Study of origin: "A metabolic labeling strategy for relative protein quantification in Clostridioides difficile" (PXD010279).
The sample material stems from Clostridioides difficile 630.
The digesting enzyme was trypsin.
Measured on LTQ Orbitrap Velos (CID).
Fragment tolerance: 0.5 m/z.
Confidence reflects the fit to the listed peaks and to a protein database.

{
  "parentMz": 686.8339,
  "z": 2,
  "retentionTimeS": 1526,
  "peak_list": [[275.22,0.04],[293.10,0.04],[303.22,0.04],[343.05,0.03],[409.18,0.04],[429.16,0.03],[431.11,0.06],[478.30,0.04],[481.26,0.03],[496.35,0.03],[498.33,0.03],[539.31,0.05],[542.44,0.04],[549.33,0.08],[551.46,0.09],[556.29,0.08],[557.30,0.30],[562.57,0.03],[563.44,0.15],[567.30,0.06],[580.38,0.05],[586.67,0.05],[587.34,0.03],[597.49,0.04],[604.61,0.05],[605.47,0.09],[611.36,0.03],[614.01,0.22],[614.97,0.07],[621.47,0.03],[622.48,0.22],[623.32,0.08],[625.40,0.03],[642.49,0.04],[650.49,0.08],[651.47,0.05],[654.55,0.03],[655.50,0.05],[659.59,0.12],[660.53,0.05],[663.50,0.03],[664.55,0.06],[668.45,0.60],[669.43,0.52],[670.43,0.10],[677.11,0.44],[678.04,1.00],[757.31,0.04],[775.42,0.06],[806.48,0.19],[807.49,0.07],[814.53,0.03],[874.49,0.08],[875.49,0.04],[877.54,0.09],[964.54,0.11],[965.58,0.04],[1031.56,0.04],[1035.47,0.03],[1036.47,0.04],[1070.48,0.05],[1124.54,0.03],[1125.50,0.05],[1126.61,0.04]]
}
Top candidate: EAAHSAPSFGDRK (prob. 0.99)
Modified residues: none
Monoisotopic mass: 1371.6531 Da
Mass error: +0.1 ppm
Matched intensity: 34%
Protein: Delta-aminolevulinic acid dehydratase (hemB, Q180R7)
Protein positions: 204-216
Taxon: Clostridioides difficile
Fragment assignments: 678.04 is precursor-H2O^2, 622.48 is y5 or y12^2, 806.48 is y7, 964.54 is y9, 877.54 is y8, 551.46 is y10^2, 549.33 is b6-H2O, 807.49 is y7 isotope, 567.30 is b6, 539.31 is a6, 1070.48 is b11, 965.58 is y9 isotope, 303.22 is y2, 409.18 is b4, 478.30 is b5-H2O, 496.35 is b5